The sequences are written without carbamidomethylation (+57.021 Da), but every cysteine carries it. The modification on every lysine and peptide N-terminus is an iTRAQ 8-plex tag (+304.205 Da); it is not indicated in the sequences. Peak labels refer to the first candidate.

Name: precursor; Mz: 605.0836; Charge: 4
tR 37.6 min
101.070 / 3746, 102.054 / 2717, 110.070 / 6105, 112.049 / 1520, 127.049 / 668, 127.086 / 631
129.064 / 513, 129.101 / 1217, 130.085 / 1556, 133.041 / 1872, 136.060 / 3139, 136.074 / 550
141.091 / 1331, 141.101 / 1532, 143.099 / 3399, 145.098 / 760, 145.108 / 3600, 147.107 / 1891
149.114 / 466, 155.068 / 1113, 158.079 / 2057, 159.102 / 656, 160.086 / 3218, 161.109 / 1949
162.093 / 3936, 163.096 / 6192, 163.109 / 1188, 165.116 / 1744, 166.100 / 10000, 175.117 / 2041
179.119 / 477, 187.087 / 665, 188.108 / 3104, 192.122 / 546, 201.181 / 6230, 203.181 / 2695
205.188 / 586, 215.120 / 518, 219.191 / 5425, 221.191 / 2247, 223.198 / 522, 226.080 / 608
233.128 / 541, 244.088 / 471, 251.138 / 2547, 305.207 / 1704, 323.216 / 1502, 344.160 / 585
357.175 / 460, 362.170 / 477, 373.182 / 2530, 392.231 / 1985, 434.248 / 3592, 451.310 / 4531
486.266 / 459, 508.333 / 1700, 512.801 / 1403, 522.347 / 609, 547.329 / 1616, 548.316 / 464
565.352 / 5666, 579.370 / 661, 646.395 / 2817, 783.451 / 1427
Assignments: y1 +K = 451.310; y2 +G = 508.333; y3 +G = 565.352; b1 +E = 434.248; b2 +I = 547.329; b3 +V = 646.395; b4 +H = 783.451; b4++ = 392.231; b6++ +IQ = 512.801; b7++ +A = 548.316; Imm-Q = 101.070; Imm-E = 102.054; Imm-H = 110.070; Imm-C(cam) = 133.041; tag ion = 305.207
Peptide matches:
1. EIVHIQAGQCGNQIGGK [0.99]
PTMs: only the fixed ones
Chemical formula: C89[13C]14H173N31[15N]2O31S
Mass error: -2.2 ppm
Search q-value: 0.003
Precursor neutral mass: 2416.305 Da

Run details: The sample originates from Drosophila melanogaster. The study asks how Wolbachia (wMel) infection changes the phosphoproteome of the male reproductive system of Drosophila melanogaster, in relation to spermatogenesis. Male reproductive systems from Wolbachia-infected flies and uninfected (Wolbachia-free) flies were compared in three biological replicates each using iTRAQ labelling and phosphopeptide enrichment. Recorded for this sample: material: male reproductive system (testis, accessory gland, ejaculatory duct, ejaculatory bulb); extract: TiO2 phosphopeptide enrichment; mixed conditions: Wolbachia wMel-infected and uninfected males, 3 replicates each. Enzyme: trypsin. Precursors were fragmented using HCD; instrument: Q Exactive HF.